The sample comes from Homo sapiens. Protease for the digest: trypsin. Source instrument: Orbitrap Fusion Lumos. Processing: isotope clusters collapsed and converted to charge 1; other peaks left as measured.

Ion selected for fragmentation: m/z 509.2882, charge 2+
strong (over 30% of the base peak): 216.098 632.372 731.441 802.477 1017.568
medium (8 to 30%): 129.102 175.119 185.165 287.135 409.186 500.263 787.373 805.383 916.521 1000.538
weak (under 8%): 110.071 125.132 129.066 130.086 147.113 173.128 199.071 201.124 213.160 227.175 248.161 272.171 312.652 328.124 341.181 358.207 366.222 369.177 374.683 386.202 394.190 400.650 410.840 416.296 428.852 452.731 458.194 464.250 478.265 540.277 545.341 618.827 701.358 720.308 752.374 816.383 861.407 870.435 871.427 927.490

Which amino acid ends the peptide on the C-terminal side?
The residue is arginine (R).

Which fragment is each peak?
1017.568 -> precursor | 632.372 -> y5 | 802.477 -> y7 | 731.441 -> y6 | 216.098 -> b2 | 287.135 -> b3 | 916.521 -> y8 | 175.119 -> y1 | 545.341 -> y4 | 386.202 -> b4 | 199.071 -> b2-NH3 | 358.207 -> a4 | 416.296 -> y3 | 369.177 -> b4-NH3 | 366.222 -> y6^2

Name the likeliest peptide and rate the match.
{"TNAVSEIKR": "99%"}